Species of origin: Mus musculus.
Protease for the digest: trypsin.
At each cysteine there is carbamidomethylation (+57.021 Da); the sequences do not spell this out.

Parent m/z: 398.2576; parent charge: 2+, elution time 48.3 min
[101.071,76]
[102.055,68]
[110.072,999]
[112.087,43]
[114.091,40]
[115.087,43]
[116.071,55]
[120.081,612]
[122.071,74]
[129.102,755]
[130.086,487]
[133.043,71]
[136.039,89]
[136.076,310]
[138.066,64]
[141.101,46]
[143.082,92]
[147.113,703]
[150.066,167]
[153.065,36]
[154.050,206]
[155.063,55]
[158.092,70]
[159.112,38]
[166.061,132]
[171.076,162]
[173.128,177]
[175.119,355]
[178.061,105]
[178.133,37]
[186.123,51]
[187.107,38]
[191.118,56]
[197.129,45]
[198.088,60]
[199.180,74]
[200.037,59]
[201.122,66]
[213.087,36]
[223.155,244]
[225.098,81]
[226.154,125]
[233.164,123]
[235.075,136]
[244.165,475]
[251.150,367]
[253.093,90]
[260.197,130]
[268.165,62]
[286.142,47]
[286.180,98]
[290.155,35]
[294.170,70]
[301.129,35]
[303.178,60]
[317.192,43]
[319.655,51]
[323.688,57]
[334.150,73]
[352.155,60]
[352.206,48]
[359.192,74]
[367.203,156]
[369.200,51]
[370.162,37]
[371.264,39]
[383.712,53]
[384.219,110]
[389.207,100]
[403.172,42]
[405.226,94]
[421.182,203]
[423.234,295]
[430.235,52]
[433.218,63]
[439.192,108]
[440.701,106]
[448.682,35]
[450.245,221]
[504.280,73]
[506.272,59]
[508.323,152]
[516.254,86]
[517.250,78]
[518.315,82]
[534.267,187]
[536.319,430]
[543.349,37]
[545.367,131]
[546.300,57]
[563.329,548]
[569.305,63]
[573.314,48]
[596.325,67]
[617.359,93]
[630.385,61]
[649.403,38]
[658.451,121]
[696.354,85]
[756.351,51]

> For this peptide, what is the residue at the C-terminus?
Lysine, i.e. K.

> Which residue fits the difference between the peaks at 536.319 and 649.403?
Subtraction gives 113.084, which matches the residue mass of leucine or isoleucine (L/I) (113.084).

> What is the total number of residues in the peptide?
Its length is 7 residues.

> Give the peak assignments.
110.07 = H immonium; 129.10 = y1-H2O; 147.11 = y1; 130.09 = y1-NH3; 536.32 = b5; 251.15 = b2; 423.23 = b4; 223.16 = a2; 508.32 = a5; 545.37 = y5; 260.20 = y2; 658.45 = y6; 405.23 = b4-H2O; 649.40 = b6

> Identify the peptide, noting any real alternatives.
HLTALIK
Posterior probability: 99%
Other possibilities: none

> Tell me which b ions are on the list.
b2, b4, b5 and b6.

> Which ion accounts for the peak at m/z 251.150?
That peak, m/z 251.150, is b2: the first 2 residues (HL), charge 1+.

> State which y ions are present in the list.
y1, y2, y5 and y6.